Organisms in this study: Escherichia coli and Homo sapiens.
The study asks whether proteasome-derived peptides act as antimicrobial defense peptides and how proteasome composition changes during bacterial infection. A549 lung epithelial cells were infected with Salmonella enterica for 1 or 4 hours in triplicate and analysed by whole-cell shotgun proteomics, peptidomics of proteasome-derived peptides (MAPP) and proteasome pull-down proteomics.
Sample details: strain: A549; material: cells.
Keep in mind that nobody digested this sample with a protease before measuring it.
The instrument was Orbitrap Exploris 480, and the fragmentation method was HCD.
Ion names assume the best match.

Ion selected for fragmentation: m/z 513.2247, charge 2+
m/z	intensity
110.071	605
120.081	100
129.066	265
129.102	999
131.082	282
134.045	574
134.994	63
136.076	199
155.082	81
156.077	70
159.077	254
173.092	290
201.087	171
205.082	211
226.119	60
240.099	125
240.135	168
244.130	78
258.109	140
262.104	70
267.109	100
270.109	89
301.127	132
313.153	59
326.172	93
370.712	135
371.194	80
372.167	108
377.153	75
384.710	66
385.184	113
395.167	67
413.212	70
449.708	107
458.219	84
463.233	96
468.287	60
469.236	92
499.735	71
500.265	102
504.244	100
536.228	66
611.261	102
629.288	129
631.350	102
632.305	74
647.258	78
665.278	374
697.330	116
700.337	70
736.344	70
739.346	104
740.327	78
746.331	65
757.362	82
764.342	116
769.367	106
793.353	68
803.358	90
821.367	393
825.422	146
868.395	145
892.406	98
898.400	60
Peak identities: [(134.05, "y1"), (205.08, "y2"), (262.10, "y3"), (244.13, "b2"), (665.28, "b5"), (764.34, "b6"), (821.37, "b7"), (892.41, "b8"), (226.12, "b2-18"), (746.33, "b6-18"), (803.36, "b7-18"), (136.08, "immonium Y")]
Top candidate: KDYEEVGAD
Confidence in the match: 99%
Monoisotopic mass: 1024.4349 Da
Bond coverage: 5 of 8
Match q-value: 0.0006
Protein's organism: Homo sapiens
Measured neutral mass: 1024.435 Da